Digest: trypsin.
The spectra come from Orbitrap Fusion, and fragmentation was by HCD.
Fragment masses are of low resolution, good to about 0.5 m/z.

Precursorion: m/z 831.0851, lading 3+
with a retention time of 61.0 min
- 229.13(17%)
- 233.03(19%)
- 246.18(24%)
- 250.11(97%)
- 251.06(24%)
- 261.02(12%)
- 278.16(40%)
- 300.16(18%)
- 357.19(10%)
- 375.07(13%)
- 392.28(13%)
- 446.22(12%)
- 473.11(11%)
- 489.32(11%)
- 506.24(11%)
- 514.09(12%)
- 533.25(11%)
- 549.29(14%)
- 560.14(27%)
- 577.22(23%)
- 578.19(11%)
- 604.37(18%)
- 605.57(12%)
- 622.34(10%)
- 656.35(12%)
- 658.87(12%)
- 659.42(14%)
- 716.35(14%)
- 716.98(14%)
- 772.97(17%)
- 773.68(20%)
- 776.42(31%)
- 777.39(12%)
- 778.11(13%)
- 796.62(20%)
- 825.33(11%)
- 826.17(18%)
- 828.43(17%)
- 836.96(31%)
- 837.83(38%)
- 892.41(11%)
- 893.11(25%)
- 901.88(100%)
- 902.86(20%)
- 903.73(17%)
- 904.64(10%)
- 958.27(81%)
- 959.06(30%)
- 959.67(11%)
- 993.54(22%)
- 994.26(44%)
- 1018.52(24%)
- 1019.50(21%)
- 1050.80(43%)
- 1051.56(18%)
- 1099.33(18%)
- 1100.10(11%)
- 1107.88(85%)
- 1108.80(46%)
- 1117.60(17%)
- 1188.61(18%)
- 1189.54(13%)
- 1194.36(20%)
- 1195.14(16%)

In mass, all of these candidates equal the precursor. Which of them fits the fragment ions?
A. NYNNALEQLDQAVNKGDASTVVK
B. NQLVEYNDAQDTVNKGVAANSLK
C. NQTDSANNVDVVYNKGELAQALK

A (NYNNALEQLDQAVNKGDASTVVK).

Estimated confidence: 0.99
Ion assignments: 246.18 [y2 +VK], 446.22 [y4 +TV], 533.25 [y5 +S], 604.37 [y6 +A], 776.42 [y8 +GD], 1018.52 [y10 +NK], 1117.60 [y11 +V], 1188.61 [y12 +A], 658.87 [y13(2+) +Q], 716.35 [y14(2+) +D], 772.97 [y15(2+) +L], 836.96 [y16(2+) +Q], 901.88 [y17(2+) +E], 958.27 [y18(2+) +L], 993.54 [y19(2+) +A], 1050.80 [y20(2+) +N], 1107.88 [y21(2+) +N], 278.16 [b2 +NY], 392.28 [b3 +N], 506.24 [b4 +N], 577.22 [b5 +A], 229.13 [y2-NH3], 250.11 [a2], 549.29 [a5], 825.33 [parent-H2O(3+)], 578.19 [b5 13C], 777.39 [y8 13C], 1189.54 [y12 13C]